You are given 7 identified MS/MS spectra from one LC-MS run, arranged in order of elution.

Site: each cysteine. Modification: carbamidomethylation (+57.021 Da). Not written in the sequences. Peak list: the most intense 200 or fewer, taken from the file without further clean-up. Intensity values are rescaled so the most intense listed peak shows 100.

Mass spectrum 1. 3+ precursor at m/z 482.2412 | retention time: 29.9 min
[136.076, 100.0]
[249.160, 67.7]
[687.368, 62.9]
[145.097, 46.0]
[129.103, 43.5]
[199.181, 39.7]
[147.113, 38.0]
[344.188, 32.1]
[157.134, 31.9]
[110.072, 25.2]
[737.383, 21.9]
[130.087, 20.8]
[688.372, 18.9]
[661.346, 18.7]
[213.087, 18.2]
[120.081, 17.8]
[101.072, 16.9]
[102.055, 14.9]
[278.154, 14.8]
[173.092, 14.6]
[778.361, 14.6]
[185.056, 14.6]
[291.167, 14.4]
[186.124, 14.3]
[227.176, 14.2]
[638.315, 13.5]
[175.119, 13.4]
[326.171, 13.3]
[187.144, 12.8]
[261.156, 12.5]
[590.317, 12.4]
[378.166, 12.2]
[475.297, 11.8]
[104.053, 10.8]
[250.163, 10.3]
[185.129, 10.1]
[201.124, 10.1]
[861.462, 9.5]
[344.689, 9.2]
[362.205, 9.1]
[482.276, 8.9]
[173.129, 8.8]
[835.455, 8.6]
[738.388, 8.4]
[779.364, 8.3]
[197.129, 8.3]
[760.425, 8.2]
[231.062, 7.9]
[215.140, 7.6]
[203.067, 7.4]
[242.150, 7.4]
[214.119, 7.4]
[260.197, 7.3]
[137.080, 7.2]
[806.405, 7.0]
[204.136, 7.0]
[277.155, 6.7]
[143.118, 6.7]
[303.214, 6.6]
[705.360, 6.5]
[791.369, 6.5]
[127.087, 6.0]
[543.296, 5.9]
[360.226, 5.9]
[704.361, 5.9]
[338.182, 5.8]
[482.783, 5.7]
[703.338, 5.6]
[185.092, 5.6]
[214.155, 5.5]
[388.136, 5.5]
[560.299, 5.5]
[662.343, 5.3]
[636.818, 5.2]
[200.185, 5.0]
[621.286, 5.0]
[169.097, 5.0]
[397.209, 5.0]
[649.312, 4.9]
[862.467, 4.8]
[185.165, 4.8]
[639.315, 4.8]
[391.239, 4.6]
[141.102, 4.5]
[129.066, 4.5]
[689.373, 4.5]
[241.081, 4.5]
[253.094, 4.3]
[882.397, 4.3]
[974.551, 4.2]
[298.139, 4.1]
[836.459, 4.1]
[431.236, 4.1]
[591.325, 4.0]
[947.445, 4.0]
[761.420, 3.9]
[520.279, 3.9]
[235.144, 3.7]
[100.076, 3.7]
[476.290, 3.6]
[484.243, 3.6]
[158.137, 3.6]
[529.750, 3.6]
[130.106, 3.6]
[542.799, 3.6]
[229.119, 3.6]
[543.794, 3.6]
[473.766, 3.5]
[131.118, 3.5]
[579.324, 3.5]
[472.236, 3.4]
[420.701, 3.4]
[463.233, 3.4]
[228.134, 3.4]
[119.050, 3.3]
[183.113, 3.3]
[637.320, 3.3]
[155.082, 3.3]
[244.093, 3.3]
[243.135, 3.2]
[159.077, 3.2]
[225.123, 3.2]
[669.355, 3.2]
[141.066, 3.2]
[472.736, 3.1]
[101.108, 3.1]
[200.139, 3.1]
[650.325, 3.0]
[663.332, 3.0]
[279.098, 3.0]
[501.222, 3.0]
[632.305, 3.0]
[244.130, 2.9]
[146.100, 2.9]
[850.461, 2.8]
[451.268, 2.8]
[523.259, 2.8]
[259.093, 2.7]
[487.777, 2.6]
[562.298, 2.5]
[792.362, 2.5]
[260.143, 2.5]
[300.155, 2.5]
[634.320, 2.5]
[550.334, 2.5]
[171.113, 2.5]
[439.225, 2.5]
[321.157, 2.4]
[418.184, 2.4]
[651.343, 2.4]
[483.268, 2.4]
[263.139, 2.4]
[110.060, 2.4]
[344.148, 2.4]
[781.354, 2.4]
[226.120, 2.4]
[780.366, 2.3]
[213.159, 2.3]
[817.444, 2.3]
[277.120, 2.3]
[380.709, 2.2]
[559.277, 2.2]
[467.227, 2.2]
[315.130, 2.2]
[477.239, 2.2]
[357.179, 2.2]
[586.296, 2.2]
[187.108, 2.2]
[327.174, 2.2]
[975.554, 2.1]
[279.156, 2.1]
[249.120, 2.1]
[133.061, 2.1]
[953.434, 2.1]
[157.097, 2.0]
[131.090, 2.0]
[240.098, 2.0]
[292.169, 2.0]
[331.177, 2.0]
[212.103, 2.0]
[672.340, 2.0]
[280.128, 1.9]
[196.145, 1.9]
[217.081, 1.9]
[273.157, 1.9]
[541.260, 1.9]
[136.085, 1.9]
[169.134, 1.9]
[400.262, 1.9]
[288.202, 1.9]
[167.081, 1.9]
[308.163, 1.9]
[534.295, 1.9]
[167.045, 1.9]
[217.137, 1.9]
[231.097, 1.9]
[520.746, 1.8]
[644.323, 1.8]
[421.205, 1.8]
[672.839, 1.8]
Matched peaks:
147.113,y1 +K
278.154,y2 +M
391.239,y3 +L
520.279,y4 +E
634.320,y5 +N
705.360,y6 +A
806.405,y7 +T
472.236,y8++ +H
529.750,y9++ +D
586.296,y10++ +L
636.818,y11++ +T
672.340,y12++ +A
173.092,b2 +TA
129.103,y1-H2O
130.087,y1-NH3
260.143,y2-H2O
463.233,y8-H2O++
520.746,y9-H2O++
663.332,y12-H2O++
155.082,b2-H2O
484.243,b5-H2O
145.097,a2
101.108,immonium K
102.055,immonium E
104.053,immonium M
110.072,immonium H
130.106,y1-H2O iso1
131.090,y1-NH3 iso1
146.100,a2 iso1
279.156,y2 iso1
472.736,y8++ iso1
637.320,y11++ iso1
672.839,y12++ iso1
Candidate sequences:
  TATLDHTANELMK | secure
Looks chimeric with: LIVYDVNK, charge 2, m/z 482.28; its peaks: b2 227.176, y2 261.156, y3 360.226, y5 638.315, y6 737.383, b7 817.444

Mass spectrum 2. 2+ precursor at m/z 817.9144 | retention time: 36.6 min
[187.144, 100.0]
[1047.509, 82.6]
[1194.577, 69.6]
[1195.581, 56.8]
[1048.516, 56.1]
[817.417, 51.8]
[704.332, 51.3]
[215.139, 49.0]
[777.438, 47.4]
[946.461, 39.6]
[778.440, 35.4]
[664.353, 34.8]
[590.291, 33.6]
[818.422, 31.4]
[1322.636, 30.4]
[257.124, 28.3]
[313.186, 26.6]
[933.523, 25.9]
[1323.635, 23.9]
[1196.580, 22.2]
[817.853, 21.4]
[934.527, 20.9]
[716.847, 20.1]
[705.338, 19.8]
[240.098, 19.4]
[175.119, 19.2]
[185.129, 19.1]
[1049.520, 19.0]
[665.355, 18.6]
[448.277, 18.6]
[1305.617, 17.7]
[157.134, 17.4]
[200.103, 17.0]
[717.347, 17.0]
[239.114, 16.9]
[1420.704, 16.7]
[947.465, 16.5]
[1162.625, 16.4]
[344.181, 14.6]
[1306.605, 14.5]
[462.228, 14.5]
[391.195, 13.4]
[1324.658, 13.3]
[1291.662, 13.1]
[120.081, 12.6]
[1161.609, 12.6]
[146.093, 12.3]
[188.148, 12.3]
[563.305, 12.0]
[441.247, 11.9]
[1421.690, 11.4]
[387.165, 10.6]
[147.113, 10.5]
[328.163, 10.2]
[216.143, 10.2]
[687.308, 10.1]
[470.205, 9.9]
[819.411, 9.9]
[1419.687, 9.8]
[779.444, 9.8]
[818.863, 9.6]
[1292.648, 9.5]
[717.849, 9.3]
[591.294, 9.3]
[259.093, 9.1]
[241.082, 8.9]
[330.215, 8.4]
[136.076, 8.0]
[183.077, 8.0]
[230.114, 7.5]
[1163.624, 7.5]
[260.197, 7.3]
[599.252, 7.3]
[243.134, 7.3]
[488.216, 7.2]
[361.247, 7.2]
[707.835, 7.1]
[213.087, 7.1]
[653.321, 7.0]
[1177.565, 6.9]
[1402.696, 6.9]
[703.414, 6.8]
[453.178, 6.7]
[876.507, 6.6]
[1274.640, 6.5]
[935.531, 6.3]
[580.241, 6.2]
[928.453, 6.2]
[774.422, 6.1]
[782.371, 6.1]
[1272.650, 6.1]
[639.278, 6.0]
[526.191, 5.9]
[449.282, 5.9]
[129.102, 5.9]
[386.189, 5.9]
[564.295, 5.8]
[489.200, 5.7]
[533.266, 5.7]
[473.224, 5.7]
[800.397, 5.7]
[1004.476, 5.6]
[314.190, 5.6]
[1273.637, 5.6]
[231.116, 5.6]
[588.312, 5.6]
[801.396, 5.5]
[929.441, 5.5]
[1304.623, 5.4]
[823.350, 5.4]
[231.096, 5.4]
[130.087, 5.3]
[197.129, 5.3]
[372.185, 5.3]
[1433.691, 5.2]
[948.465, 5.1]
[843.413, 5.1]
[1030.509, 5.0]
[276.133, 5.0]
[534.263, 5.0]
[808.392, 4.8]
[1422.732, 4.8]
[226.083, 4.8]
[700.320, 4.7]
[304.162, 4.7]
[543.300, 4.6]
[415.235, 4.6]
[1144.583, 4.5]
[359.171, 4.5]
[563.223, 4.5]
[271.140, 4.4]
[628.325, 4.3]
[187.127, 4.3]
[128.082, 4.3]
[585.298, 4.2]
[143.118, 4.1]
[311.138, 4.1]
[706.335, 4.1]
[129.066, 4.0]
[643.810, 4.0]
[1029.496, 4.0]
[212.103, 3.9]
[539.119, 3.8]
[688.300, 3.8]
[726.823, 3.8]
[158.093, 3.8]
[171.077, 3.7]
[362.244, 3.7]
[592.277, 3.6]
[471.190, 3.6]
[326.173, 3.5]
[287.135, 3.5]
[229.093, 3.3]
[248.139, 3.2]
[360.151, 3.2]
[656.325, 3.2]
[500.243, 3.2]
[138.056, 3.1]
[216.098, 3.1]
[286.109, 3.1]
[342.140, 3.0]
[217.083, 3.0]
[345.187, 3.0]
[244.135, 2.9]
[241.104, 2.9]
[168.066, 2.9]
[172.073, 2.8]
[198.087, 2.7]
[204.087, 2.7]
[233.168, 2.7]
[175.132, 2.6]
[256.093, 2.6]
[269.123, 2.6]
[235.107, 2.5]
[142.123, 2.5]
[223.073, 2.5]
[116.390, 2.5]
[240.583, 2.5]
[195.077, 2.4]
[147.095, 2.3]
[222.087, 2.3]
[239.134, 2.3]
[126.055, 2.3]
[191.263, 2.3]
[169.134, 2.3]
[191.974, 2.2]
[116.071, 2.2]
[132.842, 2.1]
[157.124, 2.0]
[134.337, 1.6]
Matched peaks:
175.119,y1 +R
304.162,y2 +E
391.195,y3 +S
462.228,y4 +A
533.266,y5 +A
590.291,y6 +G
704.332,y7 +N
946.461,y9 +EL
1047.509,y10 +T
1194.577,y11 +F
1322.636,y12 +Q
185.129,b2 +LA
313.186,b3 +Q
441.247,b4 +Q
588.312,b5 +F
158.093,y1-NH3
287.135,y2-NH3
687.308,y7-NH3
928.453,y9-H2O
929.441,y9-NH3
1029.496,y10-H2O
1304.623,y12-H2O
1305.617,y12-NH3
716.847,y13-H2O++
800.397,b7-H2O
157.134,a2
200.103,int(GAA)
212.103,int(AAS-H2O)
230.114,int(AAS)
326.173,int(TEL-H2O)
328.163,int(AQQ)
344.181,int(TEL)
120.081,immonium F
314.190,b3 iso1
345.187,int(TEL) iso1
591.294,y6 iso1
705.338,y7 iso1
706.335,y7 iso2
717.347,y13-H2O++ iso1
717.849,y13-H2O++ iso2
801.396,b7-H2O iso1
947.465,y9 iso1
948.465,y9 iso2
1048.516,y10 iso1
1049.520,y10 iso2
1195.581,y11 iso1
1196.580,y11 iso2
1323.635,y12 iso1
Candidate sequences:
  LAQQFTELNGAASER | secure

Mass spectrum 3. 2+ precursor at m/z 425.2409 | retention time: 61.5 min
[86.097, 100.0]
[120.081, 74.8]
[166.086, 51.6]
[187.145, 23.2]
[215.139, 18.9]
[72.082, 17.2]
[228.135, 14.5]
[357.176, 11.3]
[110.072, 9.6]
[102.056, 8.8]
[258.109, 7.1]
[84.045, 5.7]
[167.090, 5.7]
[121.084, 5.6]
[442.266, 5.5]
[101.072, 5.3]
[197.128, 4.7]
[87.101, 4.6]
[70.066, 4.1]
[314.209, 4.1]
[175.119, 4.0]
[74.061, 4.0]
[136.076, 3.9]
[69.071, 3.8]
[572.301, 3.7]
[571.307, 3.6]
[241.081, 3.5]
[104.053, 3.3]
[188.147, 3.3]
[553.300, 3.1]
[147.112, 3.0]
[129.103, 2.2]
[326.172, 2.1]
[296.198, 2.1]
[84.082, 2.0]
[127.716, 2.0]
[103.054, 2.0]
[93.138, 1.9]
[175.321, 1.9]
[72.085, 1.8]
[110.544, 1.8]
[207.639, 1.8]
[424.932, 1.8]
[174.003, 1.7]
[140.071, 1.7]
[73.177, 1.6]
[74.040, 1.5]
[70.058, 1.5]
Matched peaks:
166.086,y1 +F
215.139,b2 +TI
314.209,b3 +V
442.266,b4 +Q
571.307,b5 +E
197.128,b2-H2O
296.198,b3-H2O
553.300,b5-H2O
74.061,a1
187.145,a2
228.135,int(VQ)
258.109,int(QE)
357.176,int(VQE)
72.082,immonium V
84.045,immonium E-H2O
86.097,immonium L/I
101.072,immonium Q
102.056,immonium E
120.081,immonium F
87.101,immonium L/I iso1
121.084,immonium F iso1
167.090,y1 iso1
188.147,a2 iso1
Candidate sequences:
  TIVQEIF | secure

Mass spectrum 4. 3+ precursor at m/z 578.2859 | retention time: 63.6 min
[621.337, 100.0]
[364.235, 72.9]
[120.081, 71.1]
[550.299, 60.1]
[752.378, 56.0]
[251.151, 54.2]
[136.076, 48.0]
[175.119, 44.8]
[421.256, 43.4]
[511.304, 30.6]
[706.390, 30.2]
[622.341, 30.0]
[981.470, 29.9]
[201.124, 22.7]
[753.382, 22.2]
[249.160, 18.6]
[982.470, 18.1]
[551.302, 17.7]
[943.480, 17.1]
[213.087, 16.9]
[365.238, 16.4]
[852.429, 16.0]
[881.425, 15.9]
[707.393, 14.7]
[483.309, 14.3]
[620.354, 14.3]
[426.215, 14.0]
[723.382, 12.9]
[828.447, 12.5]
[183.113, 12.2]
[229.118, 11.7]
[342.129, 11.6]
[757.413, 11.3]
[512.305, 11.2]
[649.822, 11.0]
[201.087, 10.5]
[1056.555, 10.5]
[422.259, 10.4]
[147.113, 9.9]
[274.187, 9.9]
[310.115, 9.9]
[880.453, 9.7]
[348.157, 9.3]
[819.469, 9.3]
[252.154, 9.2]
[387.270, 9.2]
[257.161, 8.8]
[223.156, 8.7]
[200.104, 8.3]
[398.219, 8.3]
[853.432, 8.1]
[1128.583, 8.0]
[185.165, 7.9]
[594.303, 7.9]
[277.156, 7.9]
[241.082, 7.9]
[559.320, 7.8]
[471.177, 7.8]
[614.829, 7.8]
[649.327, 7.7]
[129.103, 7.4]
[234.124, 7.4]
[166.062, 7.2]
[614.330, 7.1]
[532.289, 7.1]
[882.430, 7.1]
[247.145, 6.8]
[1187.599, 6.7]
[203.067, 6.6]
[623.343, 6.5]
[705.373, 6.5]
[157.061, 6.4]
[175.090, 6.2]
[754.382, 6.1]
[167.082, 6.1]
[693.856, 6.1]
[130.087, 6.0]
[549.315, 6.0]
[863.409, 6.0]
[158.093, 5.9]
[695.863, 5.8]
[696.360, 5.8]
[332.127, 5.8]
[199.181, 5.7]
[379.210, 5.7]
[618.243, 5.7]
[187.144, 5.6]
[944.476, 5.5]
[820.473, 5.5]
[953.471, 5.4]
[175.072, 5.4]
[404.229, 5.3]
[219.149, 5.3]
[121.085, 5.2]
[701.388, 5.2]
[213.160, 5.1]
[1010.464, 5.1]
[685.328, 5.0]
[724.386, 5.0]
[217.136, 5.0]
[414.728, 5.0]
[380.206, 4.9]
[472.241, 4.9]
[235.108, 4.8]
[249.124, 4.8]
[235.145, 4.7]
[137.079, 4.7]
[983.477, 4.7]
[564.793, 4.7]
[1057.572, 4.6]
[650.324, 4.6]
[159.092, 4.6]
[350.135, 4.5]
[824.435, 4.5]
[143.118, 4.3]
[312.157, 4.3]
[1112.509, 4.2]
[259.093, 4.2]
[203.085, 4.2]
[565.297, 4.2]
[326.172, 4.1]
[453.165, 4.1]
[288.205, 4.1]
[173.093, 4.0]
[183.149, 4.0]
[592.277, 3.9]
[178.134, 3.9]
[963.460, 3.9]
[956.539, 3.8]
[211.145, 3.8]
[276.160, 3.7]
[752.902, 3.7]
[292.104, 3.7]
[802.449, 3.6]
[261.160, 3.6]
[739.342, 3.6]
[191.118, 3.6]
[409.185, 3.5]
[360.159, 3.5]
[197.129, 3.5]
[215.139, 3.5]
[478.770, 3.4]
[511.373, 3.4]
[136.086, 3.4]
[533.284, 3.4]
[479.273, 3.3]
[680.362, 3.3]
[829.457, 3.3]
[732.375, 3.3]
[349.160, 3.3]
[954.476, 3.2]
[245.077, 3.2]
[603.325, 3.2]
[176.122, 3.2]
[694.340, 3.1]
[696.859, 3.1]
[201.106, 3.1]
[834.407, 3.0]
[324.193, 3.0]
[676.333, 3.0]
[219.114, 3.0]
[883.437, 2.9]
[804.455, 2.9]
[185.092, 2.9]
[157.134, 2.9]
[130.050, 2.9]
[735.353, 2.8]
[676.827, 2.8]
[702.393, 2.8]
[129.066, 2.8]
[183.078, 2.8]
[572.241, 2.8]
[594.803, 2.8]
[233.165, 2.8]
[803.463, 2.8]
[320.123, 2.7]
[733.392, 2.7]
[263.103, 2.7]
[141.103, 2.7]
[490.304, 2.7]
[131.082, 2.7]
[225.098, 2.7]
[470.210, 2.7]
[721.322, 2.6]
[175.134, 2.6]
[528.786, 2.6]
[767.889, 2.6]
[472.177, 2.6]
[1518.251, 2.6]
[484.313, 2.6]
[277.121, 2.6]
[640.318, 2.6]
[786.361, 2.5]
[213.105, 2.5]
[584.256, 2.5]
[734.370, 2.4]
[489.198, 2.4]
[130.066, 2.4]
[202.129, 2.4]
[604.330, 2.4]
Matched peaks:
175.119,y1 +R
274.187,y2 +V
421.256,y3 +F
550.299,y4 +E
621.337,y5 +A
752.378,y6 +M
881.425,y7 +E
1010.464,y8 +E
251.151,b2 +LH
364.235,b3 +L
511.304,b4 +F
723.382,b6 +PD
852.429,b7 +E
981.470,b8 +E
1112.509,b9 +M
592.277,b10++ +A
158.093,y1-NH3
257.161,y2-NH3
404.229,y3-NH3
532.289,y4-H2O
603.325,y5-H2O
734.370,y6-H2O
735.353,y6-NH3
863.409,y7-H2O
705.373,b6-H2O
963.460,b8-H2O
721.322,b12-H2O++
223.156,a2
483.309,a4
824.435,a7
953.471,a8
173.093,int(AE-CO)
175.090,int(MA-CO)
183.078,int(AE-H2O)
185.092,int(PD-CO)
201.087,int(AE)
203.085,int(MA)
213.087,int(PD)
219.149,int(FV-CO)
233.165,int(LF-CO)
241.082,int(EE-H2O)
245.077,int(DE)
247.145,int(FV)
249.124,int(EF-CO)
259.093,int(EE)
261.160,int(LF)
277.121,int(EF)
332.127,int(EMA)
342.129,int(PDE)
348.157,int(AEF)
398.219,int(HLF)
489.198,int(FPDE)
120.081,immonium F
121.085,immonium F iso1
176.122,y1 iso1
252.154,b2 iso1
349.160,int(AEF) iso1
365.238,b3 iso1
422.259,y3 iso1
484.313,a4 iso1
512.305,b4 iso1
551.302,y4 iso1
604.330,y5-H2O iso1
622.341,y5 iso1
623.343,y5 iso2
724.386,b6 iso1
753.382,y6 iso1
754.382,y6 iso2
853.432,b7 iso1
882.430,y7 iso1
883.437,y7 iso2
954.476,a8 iso1
982.470,b8 iso1
983.477,b8 iso2
Candidate sequences:
  LHLFPDEEMAEFVR | secure
Looks chimeric with: EVLYVGDHIFGDVLR, charge 3, m/z 577.97; its peaks: b2 229.118, y2 288.205, y3 387.270, y5 559.320, y6 706.390, y7 819.469, y8 956.539, y10 1128.583

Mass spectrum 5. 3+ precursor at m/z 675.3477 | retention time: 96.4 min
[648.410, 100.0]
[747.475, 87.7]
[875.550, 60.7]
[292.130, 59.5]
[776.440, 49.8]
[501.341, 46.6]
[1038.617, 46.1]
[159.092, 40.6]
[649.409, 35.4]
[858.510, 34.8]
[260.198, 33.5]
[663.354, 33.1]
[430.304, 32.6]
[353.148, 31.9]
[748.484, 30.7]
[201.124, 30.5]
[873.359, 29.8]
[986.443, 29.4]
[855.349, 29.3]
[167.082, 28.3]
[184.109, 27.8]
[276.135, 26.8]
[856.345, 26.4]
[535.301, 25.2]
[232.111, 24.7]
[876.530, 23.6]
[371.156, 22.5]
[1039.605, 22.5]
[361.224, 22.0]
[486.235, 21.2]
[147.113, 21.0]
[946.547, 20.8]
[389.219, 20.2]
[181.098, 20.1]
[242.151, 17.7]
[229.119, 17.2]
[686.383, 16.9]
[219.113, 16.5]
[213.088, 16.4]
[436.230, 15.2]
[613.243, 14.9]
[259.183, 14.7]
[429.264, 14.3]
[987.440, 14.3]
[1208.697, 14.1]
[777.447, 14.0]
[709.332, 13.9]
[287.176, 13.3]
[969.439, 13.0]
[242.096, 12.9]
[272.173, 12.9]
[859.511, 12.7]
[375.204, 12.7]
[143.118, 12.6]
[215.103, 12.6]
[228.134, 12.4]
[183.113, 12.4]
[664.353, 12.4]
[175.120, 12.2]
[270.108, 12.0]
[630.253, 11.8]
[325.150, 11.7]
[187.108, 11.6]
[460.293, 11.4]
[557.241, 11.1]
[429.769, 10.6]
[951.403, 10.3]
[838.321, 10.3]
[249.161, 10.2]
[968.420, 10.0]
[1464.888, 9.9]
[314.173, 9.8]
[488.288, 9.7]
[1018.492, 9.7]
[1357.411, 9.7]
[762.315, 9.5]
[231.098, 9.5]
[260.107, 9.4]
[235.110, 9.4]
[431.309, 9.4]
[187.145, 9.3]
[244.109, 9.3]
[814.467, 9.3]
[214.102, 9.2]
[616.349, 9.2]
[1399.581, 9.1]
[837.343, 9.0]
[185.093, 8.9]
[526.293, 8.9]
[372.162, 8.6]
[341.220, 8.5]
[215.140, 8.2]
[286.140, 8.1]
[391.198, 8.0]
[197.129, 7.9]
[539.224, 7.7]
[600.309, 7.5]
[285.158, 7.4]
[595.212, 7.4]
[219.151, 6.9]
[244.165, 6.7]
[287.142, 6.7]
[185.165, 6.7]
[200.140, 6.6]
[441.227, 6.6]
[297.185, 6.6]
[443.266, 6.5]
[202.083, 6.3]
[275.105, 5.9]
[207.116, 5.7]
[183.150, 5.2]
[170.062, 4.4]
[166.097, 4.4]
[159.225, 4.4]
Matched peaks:
147.113,y1 +K
260.198,y2 +I
187.145,y3++ +L
430.304,y4 +G
501.341,y5 +A
648.410,y6 +F
747.475,y7 +V
1208.697,y11
260.107,b2 +QM
630.253,b6
873.359,b8 +WG
986.443,b9 +L
858.510,y8-NH3
242.096,b2-H2O
855.349,b8-H2O
232.111,a2
242.151,int(AGL)
270.108,int(PDG)
276.135,int(FAG)
371.156,int(PDGT)
375.204,int(QVF)
389.219,int(FAGL)
391.198,int(YQV)
557.241,int(PDGTW)
159.092,immonium W
372.162,int(PDGT) iso1
431.309,y4 iso1
649.409,y6 iso1
748.484,y7 iso1
856.345,b8-H2O iso1
859.511,y8-NH3 iso1
987.440,b9 iso1
Candidate sequences:
  QMPDGTWGLYQVFAGLIK | secure

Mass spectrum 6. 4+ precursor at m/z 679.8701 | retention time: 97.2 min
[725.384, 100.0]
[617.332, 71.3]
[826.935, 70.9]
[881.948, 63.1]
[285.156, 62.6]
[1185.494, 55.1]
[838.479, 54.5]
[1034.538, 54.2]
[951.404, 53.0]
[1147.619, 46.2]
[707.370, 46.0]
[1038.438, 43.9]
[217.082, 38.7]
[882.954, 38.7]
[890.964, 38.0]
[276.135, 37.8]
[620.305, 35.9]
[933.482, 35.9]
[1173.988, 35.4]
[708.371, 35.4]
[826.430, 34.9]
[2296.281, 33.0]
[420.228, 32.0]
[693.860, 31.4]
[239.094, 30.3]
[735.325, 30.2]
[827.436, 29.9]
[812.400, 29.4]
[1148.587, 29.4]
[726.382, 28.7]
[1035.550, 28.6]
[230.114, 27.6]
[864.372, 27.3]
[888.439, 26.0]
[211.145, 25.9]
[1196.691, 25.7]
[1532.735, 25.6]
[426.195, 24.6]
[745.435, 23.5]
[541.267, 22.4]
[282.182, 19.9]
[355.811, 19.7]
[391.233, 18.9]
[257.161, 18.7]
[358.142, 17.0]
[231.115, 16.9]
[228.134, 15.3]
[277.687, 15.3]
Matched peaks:
391.233,y3 +MLK
617.332,y5 +PE
745.435,y6 +K
933.482,y8 +GM
1034.538,y9 +T
1147.619,y10 +L
826.430,y14++
230.114,b2 +QT
541.267,b5 +VDP
725.384,b7 +LA
838.479,b8 +L
693.860,y12-NH3++
881.948,y15-NH3++
426.195,b4-H2O
707.370,b7-H2O
211.145,int(PL)
228.134,int(VQ)
276.135,int(FQ)
282.182,int(PLA)
358.142,int(PEM)
708.371,b7-H2O iso1
726.382,b7 iso1
1035.550,y9 iso1
Candidate sequences:
  QTVDPLALVQTFQQLTGMKPEMLK | probable

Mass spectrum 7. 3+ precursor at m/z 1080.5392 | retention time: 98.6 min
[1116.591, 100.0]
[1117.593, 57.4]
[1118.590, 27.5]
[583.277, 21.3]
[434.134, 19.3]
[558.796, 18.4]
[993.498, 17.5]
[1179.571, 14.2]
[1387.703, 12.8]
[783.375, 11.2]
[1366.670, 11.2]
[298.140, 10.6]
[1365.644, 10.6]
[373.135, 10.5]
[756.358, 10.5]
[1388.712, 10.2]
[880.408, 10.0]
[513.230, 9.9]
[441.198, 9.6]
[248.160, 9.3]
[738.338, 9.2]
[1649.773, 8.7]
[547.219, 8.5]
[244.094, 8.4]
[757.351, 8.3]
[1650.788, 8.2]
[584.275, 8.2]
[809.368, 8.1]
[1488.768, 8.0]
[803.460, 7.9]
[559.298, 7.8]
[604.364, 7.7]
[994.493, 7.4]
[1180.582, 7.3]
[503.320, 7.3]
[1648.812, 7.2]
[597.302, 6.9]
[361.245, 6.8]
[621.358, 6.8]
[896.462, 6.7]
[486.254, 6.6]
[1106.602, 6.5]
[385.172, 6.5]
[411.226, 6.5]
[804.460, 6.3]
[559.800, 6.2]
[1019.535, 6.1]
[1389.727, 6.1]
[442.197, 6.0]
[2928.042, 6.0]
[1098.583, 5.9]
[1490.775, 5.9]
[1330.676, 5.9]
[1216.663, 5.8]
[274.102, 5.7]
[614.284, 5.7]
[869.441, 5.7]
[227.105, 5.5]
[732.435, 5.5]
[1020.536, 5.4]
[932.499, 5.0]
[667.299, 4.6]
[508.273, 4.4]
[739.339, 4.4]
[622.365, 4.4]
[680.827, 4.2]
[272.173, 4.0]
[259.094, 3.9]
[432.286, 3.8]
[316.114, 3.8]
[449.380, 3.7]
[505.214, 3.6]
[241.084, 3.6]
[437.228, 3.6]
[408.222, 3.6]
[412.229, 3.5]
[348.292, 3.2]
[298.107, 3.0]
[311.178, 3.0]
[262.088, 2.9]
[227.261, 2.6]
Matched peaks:
248.160,y2 +TK
361.245,y3 +I
432.286,y4 +A
503.320,y5 +A
604.364,y6 +T
732.435,y7 +Q
803.460,y8 +A
932.499,y9 +E
1019.535,y10 +S
1116.591,y11 +P
558.796,y11++
1330.676,y13 +DV
1387.703,y14 +G
1488.768,y15 +T
1648.812,y16 +C
244.094,b3 +GGE
373.135,b4 +E
583.277,b6 +PL
809.368,b8 +PE
880.408,b9 +A
993.498,b10 +I
1179.571,b11 +W
1365.644,b12 +W
1098.583,y11-H2O
227.105,int(EP)
241.084,int(EE-H2O)
259.094,int(EE)
262.088,int(CT)
274.102,int(TGD)
298.140,int(PEA)
316.114,int(GEE)
385.172,int(PSEA)
411.226,int(LPEA)
434.134,int(CTGD)
486.254,int(IWW)
508.273,int(PLPEA)
513.230,int(PSEAQ)
597.302,int(PEAIW)
621.358,int(PLPEAI)
412.229,int(LPEA) iso1
559.298,y11++ iso1
559.800,y11++ iso2
584.275,b6 iso1
622.365,int(PLPEAI) iso1
804.460,y8 iso1
994.493,b10 iso1
1020.536,y10 iso1
1117.593,y11 iso1
1118.590,y11 iso2
1180.582,b11 iso1
1388.712,y14 iso1
1389.727,y14 iso2
Candidate sequences:
  GGEEPLPEAIWWLLCTGDVPSEAQTAAITK | secure

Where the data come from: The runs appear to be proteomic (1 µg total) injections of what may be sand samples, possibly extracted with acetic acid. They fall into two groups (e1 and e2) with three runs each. Enzyme: trypsin. Fragmentation technique: HCD.